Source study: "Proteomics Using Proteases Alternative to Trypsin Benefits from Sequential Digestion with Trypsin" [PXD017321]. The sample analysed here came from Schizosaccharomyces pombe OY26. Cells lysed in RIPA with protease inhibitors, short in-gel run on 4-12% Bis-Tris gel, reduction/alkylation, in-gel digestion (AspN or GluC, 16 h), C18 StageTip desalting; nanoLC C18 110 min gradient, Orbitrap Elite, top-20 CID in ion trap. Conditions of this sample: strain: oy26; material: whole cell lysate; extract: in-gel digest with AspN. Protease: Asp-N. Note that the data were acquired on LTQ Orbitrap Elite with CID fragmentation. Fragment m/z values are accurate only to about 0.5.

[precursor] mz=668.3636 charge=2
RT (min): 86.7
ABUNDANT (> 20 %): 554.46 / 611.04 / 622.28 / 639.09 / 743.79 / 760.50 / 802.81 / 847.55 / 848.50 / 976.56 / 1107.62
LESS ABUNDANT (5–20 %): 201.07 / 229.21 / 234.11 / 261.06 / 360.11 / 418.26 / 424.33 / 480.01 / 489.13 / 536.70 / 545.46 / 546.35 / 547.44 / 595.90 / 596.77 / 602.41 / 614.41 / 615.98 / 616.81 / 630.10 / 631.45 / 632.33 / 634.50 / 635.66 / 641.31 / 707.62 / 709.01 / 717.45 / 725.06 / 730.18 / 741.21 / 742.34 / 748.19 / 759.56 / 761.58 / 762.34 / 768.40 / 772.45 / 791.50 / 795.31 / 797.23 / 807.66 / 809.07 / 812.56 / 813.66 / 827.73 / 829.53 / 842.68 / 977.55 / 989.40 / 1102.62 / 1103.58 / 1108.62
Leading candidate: DIMESTLKALSK
Chance of being right: 0.99
Mods: none
Chemical formula: C57H102N14O20S
Matched intensity: 54%
Bonds covered: 9 of 11
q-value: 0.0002
Source protein: Probable acetylornithine aminotransferase, mitochondrial (arg1, O74548)
Residues: 430-441
Organism: Schizosaccharomyces pombe
Peak labels:
201.07 → a2
229.21 → b2
234.11 → y2
360.11 → b3
418.26 → y4
424.33 → y8^2
489.13 → b4
546.35 → y5
547.44 → y5+i
554.46 → y10^2
611.04 → y11^2
760.50 → y7
761.58 → y7+i
772.45 → b7-18
829.53 → y8-18
847.55 → y8
848.50 → y8+i
976.56 → y9
977.55 → y9+i
989.40 → b9
1102.62 → b10
1103.58 → b10+i
1107.62 → y10
1108.62 → y10+i